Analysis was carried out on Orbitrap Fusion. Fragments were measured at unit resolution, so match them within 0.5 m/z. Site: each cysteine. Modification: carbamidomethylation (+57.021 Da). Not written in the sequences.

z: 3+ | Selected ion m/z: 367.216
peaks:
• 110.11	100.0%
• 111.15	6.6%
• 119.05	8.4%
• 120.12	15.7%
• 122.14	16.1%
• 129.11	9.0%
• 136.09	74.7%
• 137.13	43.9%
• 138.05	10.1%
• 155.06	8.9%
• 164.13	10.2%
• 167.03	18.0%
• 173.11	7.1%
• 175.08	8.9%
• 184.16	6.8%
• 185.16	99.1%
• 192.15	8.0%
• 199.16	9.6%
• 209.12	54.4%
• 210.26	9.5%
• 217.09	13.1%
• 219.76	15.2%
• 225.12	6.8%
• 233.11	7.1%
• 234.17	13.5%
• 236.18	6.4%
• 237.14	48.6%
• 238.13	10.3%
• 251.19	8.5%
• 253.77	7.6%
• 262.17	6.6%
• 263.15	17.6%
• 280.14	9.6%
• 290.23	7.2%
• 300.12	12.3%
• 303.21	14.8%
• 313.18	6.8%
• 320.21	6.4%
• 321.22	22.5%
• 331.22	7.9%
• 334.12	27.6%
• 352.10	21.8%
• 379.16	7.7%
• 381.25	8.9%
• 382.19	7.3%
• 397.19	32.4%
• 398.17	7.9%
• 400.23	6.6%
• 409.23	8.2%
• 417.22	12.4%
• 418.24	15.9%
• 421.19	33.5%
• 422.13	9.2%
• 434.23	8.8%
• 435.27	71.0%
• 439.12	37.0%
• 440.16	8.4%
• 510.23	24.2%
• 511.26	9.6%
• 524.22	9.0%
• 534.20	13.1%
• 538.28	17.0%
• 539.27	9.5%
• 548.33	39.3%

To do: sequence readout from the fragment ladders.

The uncharged mass of the precursor at m/z 367.216 (3+) is 1098.626 Da.

y-ion series, C-terminus onward, starting at 19.018 (water plus a proton):
y? 185.16: +166.14 = a gap, not read here
y? 321.22: +136.06 = a gap, not read here
y? 435.27: +114.05 = N
y? 548.33: +113.06 = L/I
From: last y ion; to: whole peptide (MH+); difference: 551.30 = a gap, not read here

Stepping through the b ions from the N-terminus, beginning from a proton (1.007):
b2 237.14: +236.13 = tentatively H + V, order unknown
b3 352.10: +114.96 = D
b4 439.12: +87.02 = S

Given the precursor mass, the b ion at 439.12 and the y ion at 548.33 break bonds that are 113.19 apart: L/I

Reading, N- to C-terminus: <gap 236.13>DSLLN<gap 136.06><gap 166.14> (unresolved stretches are given as masses). Read L as L or I.

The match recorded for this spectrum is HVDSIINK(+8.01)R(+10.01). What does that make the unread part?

- HV: calculated 236.127, observed 236.13
- K(+8.01): calculated 136.109, observed 136.06
- R(+10.01): calculated 166.109, observed 166.14
Total: 1098.626 Da calculated, 1098.626 Da from the precursor.

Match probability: 99%
Marked peaks: 110.11 (imm H), 119.05 (b2^2), 185.16 (y1), 209.12 (a2), 237.14 (b2), 303.21 (y2-H2O), 321.22 (y2), 331.22 (y5^2), 334.12 (b3-H2O), 352.10 (b3), 417.22 (y3-H2O), 418.24 (y3-NH3), 435.27 (y3), 439.12 (b4), 440.16 (b4+i), 548.33 (y4)